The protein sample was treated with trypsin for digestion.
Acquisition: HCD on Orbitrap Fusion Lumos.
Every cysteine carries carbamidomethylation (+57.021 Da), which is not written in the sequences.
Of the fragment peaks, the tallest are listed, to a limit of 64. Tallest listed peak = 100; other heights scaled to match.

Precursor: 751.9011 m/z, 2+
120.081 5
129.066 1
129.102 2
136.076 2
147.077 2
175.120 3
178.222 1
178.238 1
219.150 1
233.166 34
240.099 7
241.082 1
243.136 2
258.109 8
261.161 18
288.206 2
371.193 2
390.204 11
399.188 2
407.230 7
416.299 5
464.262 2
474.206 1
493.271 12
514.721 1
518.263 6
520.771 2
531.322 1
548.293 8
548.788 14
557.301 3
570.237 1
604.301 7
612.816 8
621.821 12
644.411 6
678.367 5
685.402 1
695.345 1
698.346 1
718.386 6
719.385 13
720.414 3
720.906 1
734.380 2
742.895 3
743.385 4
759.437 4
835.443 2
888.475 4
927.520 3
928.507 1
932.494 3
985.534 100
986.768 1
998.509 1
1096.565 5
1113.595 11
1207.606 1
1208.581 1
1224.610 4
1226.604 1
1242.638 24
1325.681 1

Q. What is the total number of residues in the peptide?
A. 12 residues long.

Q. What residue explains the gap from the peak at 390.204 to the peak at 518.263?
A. The residue mass of glutamine (Q) is 128.059, which matches the gap of 128.059.

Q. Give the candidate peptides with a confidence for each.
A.
- FIEQPEDLDKLR 99%

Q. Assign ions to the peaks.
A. 175.120 y1+ | 288.206 y2+ | 416.299 y3+ | 531.322 y4+ | 644.411 y5+ | 759.437 y6+ | 888.475 y7+ | 985.534 y8+ | 493.271 y8++ | 1113.595 y9+ | 557.301 y9++ | 1242.638 y10+ | 621.821 y10++ | 678.367 y11++ | 261.161 b2+ | 390.204 b3+ | 518.263 b4+ | 1096.565 y9-NH3+ | 548.293 y9-H2O++ | 548.788 y9-NH3++ | 612.816 y10-H2O++ | 233.166 a2+ | 742.895 prec-H2O++ | 743.385 prec-NH3++ | 240.099 internal EQ-H2O | 243.136 internal IE | 258.109 internal EQ | 371.193 internal IEQ | 120.081 immonium F

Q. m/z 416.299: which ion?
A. Identity of m/z 416.299: y3+ - the last 3 residues (KLR), charge 1+.

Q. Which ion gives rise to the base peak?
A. That peak, m/z 985.534, is y8+: the last 8 residues (PEDLDKLR), charge 1+.

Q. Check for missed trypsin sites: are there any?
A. Cleavage did not occur after K10; the total is 1.